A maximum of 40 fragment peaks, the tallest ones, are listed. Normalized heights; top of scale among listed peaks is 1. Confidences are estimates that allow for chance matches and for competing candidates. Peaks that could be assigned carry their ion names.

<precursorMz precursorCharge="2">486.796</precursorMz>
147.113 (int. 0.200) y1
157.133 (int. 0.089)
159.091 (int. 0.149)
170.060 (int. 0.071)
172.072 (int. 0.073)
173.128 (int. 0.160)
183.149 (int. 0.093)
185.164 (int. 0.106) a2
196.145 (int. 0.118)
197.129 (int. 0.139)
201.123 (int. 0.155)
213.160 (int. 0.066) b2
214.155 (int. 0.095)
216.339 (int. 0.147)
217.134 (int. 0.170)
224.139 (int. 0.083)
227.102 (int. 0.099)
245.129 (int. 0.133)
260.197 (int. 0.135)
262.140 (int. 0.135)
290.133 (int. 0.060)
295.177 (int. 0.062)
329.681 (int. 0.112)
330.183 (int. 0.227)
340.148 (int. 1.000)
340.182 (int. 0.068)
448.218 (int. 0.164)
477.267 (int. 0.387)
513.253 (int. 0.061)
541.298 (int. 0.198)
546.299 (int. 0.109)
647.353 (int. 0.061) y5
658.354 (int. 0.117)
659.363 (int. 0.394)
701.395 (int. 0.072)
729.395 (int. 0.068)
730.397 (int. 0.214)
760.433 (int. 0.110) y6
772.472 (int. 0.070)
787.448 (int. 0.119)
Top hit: VLLFQQPK
Posterior probability: 65%
Precursor neutral mass: 971.577 Da

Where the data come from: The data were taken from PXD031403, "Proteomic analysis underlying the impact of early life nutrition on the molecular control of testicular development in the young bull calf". Species sampled: Bos taurus. Sample details: material: testes parenchyma. The peptides come from proteins digested with trypsin. Acquired on Q Exactive with HCD.